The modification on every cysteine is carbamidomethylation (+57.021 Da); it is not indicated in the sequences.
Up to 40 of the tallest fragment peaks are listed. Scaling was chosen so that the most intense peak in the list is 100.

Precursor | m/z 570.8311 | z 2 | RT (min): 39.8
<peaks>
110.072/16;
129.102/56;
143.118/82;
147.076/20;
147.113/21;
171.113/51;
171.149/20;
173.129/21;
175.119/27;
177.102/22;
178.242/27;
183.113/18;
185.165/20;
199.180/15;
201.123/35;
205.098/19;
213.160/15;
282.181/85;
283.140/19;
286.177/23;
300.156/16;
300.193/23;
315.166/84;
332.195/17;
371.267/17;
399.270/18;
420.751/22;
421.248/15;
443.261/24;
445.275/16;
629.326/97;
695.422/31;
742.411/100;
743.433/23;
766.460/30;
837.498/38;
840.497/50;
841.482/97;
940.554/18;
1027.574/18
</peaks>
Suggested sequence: GFVAAGIHAGLK
Probability: 0.90
Other candidates: AVEPGQLINAK with an M+1 precursor [0.05]
Another sequence also explains some of the peaks.
Chemical formula: C53H85N15O13
Calculated mass: 1139.6451 Da
Precursor error: +2.2 ppm
Explained intensity: 19%
Backbone bonds with an ion: 5 of 11
Measured neutral mass: 1139.648 Da
Interpreted peaks for the first candidate: imm. H 110.072; y1-18 129.102; y1 147.113; a2 177.102; b2 205.098; y3-17 300.193; y7 695.422; y8 766.460; y9 837.498

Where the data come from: Organism of origin: Moorella thermoacetica ATCC 39073. Proteins extracted with 1% SDS and 8 M urea, sonicated, trypsin digested, C18 spin column cleanup; EASY-nano-LC 1200 coupled to Orbitrap Fusion Lumos, DDA, label-free. The sample: strain: ATCC 39073. The peptides come from proteins digested with trypsin. The instrument was Orbitrap Fusion Lumos, and the fragmentation method was HCD.